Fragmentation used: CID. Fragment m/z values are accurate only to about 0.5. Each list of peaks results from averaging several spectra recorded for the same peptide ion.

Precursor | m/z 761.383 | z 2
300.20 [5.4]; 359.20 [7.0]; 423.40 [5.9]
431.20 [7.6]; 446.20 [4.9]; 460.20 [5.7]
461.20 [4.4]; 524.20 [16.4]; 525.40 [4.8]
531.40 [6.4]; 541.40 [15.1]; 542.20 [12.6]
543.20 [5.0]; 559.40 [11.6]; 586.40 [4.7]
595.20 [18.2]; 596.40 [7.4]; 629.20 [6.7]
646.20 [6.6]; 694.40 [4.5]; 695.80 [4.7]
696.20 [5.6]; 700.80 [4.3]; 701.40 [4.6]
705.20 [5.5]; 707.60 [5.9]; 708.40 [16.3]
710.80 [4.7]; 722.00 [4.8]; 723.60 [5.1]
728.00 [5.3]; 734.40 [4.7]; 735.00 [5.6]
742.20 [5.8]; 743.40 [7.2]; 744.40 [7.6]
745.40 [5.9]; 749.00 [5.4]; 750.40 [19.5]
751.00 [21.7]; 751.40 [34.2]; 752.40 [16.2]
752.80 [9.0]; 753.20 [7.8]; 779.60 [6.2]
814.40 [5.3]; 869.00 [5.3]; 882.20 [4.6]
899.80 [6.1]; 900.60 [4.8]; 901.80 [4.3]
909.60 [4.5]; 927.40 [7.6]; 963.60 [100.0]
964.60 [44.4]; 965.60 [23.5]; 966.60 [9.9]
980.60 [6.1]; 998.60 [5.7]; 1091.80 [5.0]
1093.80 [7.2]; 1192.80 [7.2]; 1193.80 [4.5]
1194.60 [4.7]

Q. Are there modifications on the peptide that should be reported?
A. Reportable modification: yes; oxidation on M13.

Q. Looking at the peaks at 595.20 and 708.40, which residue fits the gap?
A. Gap of 113.20 observed, consistent with residue mass 113.08 for leucine or isoleucine (L/I).

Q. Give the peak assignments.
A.
423.40	y(3)
524.20	y(4)
595.20	y(5)
708.40	y(6)
963.60	y(9)
431.20	b(4)
559.40	b(5)
743.40	b(7)
814.40	b(8)
927.40	b(9)
998.60	b(10)
541.40	b(5)-H2O
909.60	b(9)-H2O
980.60	b(10)-H2O
531.40	a(5)
964.60	y(9) iso1

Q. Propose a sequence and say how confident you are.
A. LSETQPSAIATTM[Oxidation]R
Est. probability: 99%

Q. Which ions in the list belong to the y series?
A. y3, y4, y5, y6 and y9.

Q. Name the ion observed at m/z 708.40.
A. m/z 708.40: y(6), the last 6 residues (IATTMR), charge 1+.

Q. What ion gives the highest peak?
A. The peak at m/z 963.60 belongs to y(9), i.e. the last 9 residues (PSAIATTMR), charge 1+.

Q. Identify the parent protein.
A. Eukaryotic translation initiation factor 6 (eif6, Q6ZM19), residues 224 to 237.